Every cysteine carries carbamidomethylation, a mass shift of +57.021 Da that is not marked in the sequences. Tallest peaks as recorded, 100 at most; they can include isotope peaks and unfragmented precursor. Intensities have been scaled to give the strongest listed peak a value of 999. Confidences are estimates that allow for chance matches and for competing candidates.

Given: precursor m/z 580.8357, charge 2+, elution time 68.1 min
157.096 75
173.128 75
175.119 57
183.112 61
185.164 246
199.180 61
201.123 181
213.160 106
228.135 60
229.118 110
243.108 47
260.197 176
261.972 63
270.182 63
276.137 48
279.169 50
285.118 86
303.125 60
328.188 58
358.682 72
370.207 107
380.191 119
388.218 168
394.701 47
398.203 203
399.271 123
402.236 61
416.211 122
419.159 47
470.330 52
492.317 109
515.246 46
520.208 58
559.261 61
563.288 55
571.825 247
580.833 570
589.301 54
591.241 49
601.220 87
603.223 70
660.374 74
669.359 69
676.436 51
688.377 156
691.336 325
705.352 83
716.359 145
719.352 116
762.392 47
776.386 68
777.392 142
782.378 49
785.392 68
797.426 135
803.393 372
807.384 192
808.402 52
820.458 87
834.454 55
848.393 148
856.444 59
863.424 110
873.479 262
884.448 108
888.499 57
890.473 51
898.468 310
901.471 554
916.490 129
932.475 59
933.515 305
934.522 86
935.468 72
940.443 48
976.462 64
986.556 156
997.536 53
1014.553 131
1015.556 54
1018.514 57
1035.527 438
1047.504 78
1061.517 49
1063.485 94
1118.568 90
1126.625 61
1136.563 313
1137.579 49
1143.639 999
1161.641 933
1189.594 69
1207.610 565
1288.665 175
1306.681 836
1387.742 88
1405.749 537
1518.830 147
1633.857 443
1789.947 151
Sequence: none found

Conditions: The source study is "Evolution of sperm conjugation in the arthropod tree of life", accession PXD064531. Protein cleavage by trypsin. Source instrument: Orbitrap Fusion Lumos.